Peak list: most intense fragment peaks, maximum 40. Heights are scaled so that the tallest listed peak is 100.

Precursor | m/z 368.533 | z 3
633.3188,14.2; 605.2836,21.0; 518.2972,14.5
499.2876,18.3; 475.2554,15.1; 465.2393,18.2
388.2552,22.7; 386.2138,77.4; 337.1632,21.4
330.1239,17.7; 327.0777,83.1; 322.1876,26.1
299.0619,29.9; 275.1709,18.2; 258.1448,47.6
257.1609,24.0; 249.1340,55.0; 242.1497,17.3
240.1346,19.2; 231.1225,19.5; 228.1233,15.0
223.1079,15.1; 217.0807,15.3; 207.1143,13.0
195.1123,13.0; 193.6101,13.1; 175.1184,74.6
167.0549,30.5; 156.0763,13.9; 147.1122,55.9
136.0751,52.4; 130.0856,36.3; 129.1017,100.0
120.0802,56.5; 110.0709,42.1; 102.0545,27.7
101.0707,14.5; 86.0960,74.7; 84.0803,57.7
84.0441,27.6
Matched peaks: 147.1122: y1 +K, 275.1709: y2 +Q, 388.2552: y3 +L, 207.1143: b3(2+) +KHF, 129.1017: y1-H2O, 130.0856: y1-NH3, 257.1609: y2-H2O, 258.1448: y2-NH3, 499.2876: y4-H2O, 249.1340: b2-NH3, 84.0441: imm(E-H2O), 84.0803: imm(K-NH3), 86.0960: imm(L/I), 101.0707: imm(Q), 102.0545: imm(E), 110.0709: imm(H), 120.0802: imm(F)
Putative peptide: KHFSSELQK
Probability correct: 0.99
Modifications: none; Cleavages seen: 4 of 8; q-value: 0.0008; Neutral mass: 1102.577 Da; Order taken from the database: K1-F3, S4-E6

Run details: Experimental condition: organism: Saccharomyces cerevisiae. Proteins were digested with trypsin. Fragmentation was done with HCD.